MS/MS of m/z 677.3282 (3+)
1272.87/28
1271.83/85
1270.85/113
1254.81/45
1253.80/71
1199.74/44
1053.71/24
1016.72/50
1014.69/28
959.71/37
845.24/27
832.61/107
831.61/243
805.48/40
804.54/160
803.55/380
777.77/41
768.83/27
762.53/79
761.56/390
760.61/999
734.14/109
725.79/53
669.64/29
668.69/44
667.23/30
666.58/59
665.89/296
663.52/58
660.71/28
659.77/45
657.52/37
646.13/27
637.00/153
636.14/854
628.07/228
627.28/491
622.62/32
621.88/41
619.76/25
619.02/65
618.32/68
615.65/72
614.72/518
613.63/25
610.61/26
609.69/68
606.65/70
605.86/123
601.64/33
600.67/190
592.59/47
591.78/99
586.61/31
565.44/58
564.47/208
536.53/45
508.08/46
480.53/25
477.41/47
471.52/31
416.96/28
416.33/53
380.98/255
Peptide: VSHTSYQPNGQAPVSSTNR (99%)
Mods: none; Mass error: +0.7 ppm; Bond coverage: 8 of 18; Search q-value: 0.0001; Organism: Selaginella moellendorffii
Peak labels: y7^2+ at 380.98 | y4 at 477.41 | y9^2+ at 480.53 | b9^2+ at 508.08 | b10^2+ at 536.53 | y5 at 564.47 | y5 iso1 at 565.44 | b11^2+ at 600.67 | y12^2+ at 614.72 | b12^2+ at 636.14 | b6-H2O at 657.52 | y6 at 663.52 | b14^2+ at 734.14 | y7 at 760.61 | y7 iso1 at 761.56 | b7 or y15^2+ at 803.55 | y8 at 831.61 | y8 iso1 at 832.61 | y9 at 959.71 | b9 at 1014.69 | y10 at 1016.72 | b11 at 1199.74 | b12 at 1270.85 | b12 iso1 at 1271.83

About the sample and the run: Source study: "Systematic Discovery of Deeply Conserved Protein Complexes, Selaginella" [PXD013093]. Biological source: Selaginella moellendorffii. Sample conditions: run type: fraction series; material: green tissue; extract: native protein extract, size exclusion chromatography; fraction: SEC fraction 26. Proteins were proteolysed with trypsin. Spectra from Orbitrap Fusion Lumos. MS2 resolution: low (0.5 m/z tolerance).